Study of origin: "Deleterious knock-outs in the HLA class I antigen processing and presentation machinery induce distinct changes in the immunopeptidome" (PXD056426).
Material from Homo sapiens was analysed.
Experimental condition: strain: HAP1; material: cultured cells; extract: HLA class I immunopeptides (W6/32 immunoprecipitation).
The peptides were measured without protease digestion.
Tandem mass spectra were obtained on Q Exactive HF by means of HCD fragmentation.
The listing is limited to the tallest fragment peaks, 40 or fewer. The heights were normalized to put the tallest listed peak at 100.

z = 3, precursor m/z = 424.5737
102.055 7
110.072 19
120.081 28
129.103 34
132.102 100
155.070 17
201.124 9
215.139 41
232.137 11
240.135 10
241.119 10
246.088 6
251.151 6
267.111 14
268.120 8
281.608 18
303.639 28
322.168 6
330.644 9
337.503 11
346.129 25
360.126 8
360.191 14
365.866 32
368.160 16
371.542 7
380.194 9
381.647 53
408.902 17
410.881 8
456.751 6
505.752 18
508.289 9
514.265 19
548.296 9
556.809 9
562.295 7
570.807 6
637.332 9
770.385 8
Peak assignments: 132.102 [y1 +L], 508.289 [b4], 637.332 [b5 +E], 456.751 [b7++ +KF], 514.265 [b8++ +D], 570.807 [b9++ +L], 240.135 [b2-H2O], 241.119 [b2-NH3], 505.752 [b8-NH3++], 562.295 [b9-NH3++], 380.194 [internal-ELH], 102.055 [E immonium], 110.072 [H immonium], 120.081 [F immonium]
Leading candidate: KELHEKFDLL, 99%
Chemical formula: C59H94N14O17 | Share of listed intensity explained: 38% | Cleavages seen: 5 of 9 | From protein: Septin-11 (SEPTIN11, Q9NVA2) | Residues whose order the peaks leave open: K1-H4, K6-F7